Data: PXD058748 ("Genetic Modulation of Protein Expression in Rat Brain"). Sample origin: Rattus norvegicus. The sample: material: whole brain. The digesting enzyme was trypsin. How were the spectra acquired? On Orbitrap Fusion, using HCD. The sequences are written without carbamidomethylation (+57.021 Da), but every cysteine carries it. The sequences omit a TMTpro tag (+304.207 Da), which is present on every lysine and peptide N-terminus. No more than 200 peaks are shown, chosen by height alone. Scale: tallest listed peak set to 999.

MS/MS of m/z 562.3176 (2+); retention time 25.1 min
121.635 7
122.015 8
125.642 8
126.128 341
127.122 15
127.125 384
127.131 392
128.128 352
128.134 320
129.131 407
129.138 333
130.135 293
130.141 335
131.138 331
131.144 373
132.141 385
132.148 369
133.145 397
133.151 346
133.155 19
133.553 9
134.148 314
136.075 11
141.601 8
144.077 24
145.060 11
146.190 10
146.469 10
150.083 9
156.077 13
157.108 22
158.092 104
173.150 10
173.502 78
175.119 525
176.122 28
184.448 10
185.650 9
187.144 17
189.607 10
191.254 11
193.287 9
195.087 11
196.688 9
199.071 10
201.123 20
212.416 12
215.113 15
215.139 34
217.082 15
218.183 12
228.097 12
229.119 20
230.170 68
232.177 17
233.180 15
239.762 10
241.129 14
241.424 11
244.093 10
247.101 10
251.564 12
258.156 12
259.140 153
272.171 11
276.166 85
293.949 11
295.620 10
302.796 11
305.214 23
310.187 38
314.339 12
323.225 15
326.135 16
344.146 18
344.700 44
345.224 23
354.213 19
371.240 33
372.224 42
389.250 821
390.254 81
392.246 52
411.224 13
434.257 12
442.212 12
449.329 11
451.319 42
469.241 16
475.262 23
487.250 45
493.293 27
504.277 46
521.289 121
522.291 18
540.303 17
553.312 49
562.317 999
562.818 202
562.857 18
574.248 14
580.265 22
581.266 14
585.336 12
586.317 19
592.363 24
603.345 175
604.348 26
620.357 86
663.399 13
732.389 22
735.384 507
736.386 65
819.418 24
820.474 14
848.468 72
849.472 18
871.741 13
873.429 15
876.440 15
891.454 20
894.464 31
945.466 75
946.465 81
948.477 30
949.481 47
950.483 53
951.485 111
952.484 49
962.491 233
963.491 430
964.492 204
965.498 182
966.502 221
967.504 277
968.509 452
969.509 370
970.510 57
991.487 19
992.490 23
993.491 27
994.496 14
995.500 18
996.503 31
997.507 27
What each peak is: y1 +R at 175.12, y2 +T at 276.17, y3 +L at 389.25, y4 +D at 504.28, y5 +V at 603.35, y6 +E at 732.39, b1 +S at 392.25, b2 +E at 521.29, b3 +V at 620.36, b4 +D at 735.38, b5 +L at 848.47, y1-18 at 157.11, y1-17 at 158.09, y2-18 at 258.16, y2-17 at 259.14, y3-18 at 371.24, y3-17 at 372.22, y4-17 at 487.25, y5-18 at 585.34, y5-17 at 586.32, a2 at 493.29, a3 at 592.36, a5 at 820.47, prec-18(2+) at 553.31, prec(2+) at 562.32, int LT-28 at 187.14, int EV-28 at 201.12, int LT at 215.14, int EV at 229.12, int EVD-18 at 326.14, int EVD at 344.15, intact tag at 305.21, tag reporter at 126.13, tag reporter at 127.12, tag reporter at 127.13, tag reporter at 127.13, tag reporter at 128.13, tag reporter at 128.13, tag reporter at 129.13, tag reporter at 129.14, tag reporter at 130.14, tag reporter at 130.14, tag reporter at 131.14, tag reporter at 131.14, tag reporter at 132.14, tag reporter at 132.15, tag reporter at 133.15, tag reporter at 133.15, tag reporter at 133.16, tag reporter at 134.15, y1 13C at 176.12, y3 13C at 390.25, b2 13C at 522.29, prec(2+) 13C at 562.82, y5 13C at 604.35, b4 13C at 736.39, b5 13C at 849.47
Top candidate: SEVDLTR (confidence 0.99)
PTMs: only the fixed ones | Formula: C41[13C]7H83N11[15N]2O17 | Share of listed intensity explained: 72% | Cleavages seen: 6 of 6 | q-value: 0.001 | Residues the ladder does not order: none